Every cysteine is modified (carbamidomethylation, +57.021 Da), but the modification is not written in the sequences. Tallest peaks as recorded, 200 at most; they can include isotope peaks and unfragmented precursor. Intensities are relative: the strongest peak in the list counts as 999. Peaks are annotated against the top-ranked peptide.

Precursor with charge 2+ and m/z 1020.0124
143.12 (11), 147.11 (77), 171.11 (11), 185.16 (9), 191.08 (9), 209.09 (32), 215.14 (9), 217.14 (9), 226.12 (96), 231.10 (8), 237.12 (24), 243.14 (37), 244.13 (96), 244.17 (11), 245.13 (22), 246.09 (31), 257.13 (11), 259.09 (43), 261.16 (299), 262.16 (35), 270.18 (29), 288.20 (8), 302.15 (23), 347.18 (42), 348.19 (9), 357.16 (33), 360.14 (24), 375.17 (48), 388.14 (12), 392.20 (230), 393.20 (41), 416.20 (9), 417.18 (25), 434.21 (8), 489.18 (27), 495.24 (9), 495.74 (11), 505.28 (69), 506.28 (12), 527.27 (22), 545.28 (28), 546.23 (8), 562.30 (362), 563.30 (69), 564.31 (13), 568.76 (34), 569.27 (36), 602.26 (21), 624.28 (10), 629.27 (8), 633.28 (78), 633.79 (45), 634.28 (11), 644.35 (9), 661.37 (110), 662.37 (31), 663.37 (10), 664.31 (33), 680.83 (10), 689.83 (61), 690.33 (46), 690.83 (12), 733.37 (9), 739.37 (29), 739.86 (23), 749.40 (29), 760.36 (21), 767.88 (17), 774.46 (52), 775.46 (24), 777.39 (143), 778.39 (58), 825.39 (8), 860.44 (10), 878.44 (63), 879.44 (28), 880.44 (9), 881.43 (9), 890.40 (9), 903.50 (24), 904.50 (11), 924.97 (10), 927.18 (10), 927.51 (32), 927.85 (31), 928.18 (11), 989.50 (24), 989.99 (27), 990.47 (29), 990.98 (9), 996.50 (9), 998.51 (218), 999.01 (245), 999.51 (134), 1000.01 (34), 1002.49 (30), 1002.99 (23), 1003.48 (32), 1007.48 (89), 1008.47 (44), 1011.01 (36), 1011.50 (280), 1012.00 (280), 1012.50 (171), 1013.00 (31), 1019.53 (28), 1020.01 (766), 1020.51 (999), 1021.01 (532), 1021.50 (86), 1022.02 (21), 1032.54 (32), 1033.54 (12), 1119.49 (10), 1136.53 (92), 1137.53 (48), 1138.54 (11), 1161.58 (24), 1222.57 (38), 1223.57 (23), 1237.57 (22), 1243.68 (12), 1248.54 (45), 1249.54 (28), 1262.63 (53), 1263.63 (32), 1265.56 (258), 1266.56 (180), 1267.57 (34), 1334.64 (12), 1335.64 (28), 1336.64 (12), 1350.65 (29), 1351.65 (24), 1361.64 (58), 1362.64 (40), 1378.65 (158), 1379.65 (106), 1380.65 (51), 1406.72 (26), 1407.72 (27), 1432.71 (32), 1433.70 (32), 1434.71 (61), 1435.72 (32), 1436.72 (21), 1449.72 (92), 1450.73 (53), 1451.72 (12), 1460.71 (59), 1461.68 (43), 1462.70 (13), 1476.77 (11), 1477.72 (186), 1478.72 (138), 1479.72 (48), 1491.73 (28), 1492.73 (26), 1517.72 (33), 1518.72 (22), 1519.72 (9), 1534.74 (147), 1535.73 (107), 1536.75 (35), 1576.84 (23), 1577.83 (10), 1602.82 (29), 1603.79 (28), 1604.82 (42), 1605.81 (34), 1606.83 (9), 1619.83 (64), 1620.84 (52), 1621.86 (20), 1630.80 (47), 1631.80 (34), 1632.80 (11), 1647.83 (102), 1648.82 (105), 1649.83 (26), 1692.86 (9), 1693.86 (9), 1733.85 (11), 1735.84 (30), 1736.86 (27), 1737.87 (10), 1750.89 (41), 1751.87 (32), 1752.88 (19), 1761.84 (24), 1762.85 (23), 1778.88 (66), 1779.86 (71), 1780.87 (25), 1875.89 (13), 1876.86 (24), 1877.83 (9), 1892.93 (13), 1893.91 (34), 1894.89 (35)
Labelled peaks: y1 +K = 147.11; y2 +N = 261.16; y3 +M = 392.20; y4 +L = 505.28; y5 +G = 562.30; y6 +V = 661.37; y7 +L = 774.46; y8 +E = 903.50; y9 +E = 1032.54; y10 +E = 1161.58; y11 +T = 1262.63; y13 +TI = 1476.77; y16²⁺ +RSE = 924.97; b1 +(+43.01)-F = 191.08; b2 +R = 347.18; b3 +S = 434.21; b5 +ET = 664.31; b6 +I = 777.39; b7 +T = 878.44; b8 +E = 1007.48; b9 +E = 1136.53; b9²⁺ = 568.76; b10 +E = 1265.56; b10²⁺ = 633.28; b11 +L = 1378.65; b11²⁺ = 689.83; b12 +V = 1477.72; b12²⁺ = 739.37; b13 +G = 1534.74; b14 +L = 1647.83; b15 +M = 1778.88; y2-H2O = 243.14; y2-NH3 = 244.13; y3-NH3 = 375.17; y5-NH3 = 545.28; y6-NH3 = 644.35; b4-NH3 = 546.23; b6-NH3 = 760.36; b8-H2O²⁺ = 495.24; b9-NH3 = 1119.49; b10-NH3 = 1248.54; b10-H2O²⁺ = 624.28; b11-NH3 = 1361.64; b11-H2O²⁺ = 680.83; b13-NH3 = 1517.72; b14-NH3 = 1630.80; b15-NH3 = 1761.84; b15-NH3²⁺ = 881.43; b16-NH3 = 1875.89; a6 = 749.40; a10 = 1237.57; a11 = 1350.65; a12 = 1449.72; a14 = 1619.83; p-H2O²⁺ = 1011.01; p-NH3²⁺ = 1011.50; p²⁺ = 1020.01; int(GL-CO) = 143.12; int(GL) = 171.11; int(TI) = 215.14; int(LM-CO) = 217.14; int(ET) = 231.10; int(LM) = 245.13; int(MN) = 246.09; int(EE) = 259.09; int(LVG) = 270.18; int(GLM) = 302.15; int(TEE) = 360.14; int(EEE) = 388.14; int(GLMN) = 416.20; int(TEEE) = 489.18; y2 M+1 = 262.16; b2 M+1 = 348.19; y3 M+1 = 393.20; b8-H2O²⁺ M+1 = 495.74; y4 M+1 = 506.28; y5 M+1 = 563.30; y5 M+2 = 564.31; b9²⁺ M+1 = 569.27; b10²⁺ M+1 = 633.79; b10²⁺ M+2 = 634.28; y6 M+1 = 662.37; b11²⁺ M+1 = 690.33; b11²⁺ M+2 = 690.83; b12²⁺ M+1 = 739.86; y7 M+1 = 775.46; b6 M+1 = 778.39; b7 M+1 = 879.44; b7 M+2 = 880.44; y8 M+1 = 904.50; p-NH3²⁺ M+1 = 1012.00; p-NH3²⁺ M+2 = 1012.50; p-NH3²⁺ M+3 = 1013.00; p²⁺ M+1 = 1020.51; p²⁺ M+2 = 1021.01; p²⁺ M+3 = 1021.50; y9 M+1 = 1033.54; b9 M+1 = 1137.53; b10-NH3 M+1 = 1249.54; y11 M+1 = 1263.63; b10 M+1 = 1266.56; b10 M+2 = 1267.57; a11 M+1 = 1351.65; b11-NH3 M+1 = 1362.64; b11 M+1 = 1379.65; b11 M+2 = 1380.65; a12 M+1 = 1450.73; a12 M+2 = 1451.72; b12 M+1 = 1478.72; b12 M+2 = 1479.72; b13-NH3 M+1 = 1518.72; b13-NH3 M+2 = 1519.72; b13 M+1 = 1535.73; a14 M+1 = 1620.84; b14-NH3 M+1 = 1631.80; b14-NH3 M+2 = 1632.80; b14 M+1 = 1648.82; b14 M+2 = 1649.83; b15-NH3 M+1 = 1762.85
Hits:
#1 (+43.01)-FRSETITEEELVGLMNK, probability 55%
#2 something else, probability 45%
Precursor neutral mass: 2038.010 Da

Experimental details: Taxon: Homo sapiens. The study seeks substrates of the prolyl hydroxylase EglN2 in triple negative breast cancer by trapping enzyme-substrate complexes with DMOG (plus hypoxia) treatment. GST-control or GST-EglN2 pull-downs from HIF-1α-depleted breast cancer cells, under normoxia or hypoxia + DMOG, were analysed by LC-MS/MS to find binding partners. Conditions of this sample: material: cell lysate GST pull-down; extract: GST affinity purification, tryptic peptides. The peptides result from digestion with trypsin. Acquisition: HCD on Q Exactive.